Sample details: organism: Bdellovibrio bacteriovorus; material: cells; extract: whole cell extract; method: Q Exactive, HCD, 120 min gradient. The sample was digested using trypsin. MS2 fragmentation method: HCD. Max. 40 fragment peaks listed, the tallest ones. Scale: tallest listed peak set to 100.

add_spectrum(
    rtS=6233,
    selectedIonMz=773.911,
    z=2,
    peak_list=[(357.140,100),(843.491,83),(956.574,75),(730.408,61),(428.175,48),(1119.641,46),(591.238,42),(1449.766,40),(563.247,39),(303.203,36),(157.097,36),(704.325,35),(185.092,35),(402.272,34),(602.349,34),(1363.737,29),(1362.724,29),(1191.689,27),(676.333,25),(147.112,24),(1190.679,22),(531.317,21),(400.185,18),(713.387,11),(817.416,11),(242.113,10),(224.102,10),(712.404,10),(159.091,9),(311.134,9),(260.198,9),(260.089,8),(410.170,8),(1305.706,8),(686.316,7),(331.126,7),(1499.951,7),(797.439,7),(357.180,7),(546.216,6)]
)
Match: PSGDAYLIQAEVGVK
How sure: 0.99
Runners-up: nothing close
Modifications: none; Monoisotopic mass: 1545.8039 Da; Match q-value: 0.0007; Protein match: Protein kinase domain-containing protein (B9G79_03640, A0A1Z3N5I6); Protein's organism: Bdellovibrio bacteriovorus; Measured neutral mass: 1545.807 Da; Residues whose order the peaks leave open: G13-V14
Peak identities: {"147.112": "y1", "157.097": "a2", "185.092": "b2", "224.102": "b3-18", "242.113": "b3", "260.089": "int SGD", "303.203": "y3", "331.126": "int SGDA", "357.140": "b4", "400.185": "a5", "402.272": "y4", "410.170": "b5-18", "428.175": "b5", "531.317": "y5", "563.247": "a6", "591.238": "b6", "602.349": "y6", "676.333": "a7", "686.316": "b7-18", "704.325": "b7", "712.404": "y7-18", "713.387": "y7-17", "730.408": "y7", "817.416": "b8", "843.491": "y8", "956.574": "y9", "1119.641": "y10", "1190.679": "y11", "1191.689": "y11+i", "1305.706": "y12", "1362.724": "y13", "1363.737": "y13+i", "1449.766": "y14"}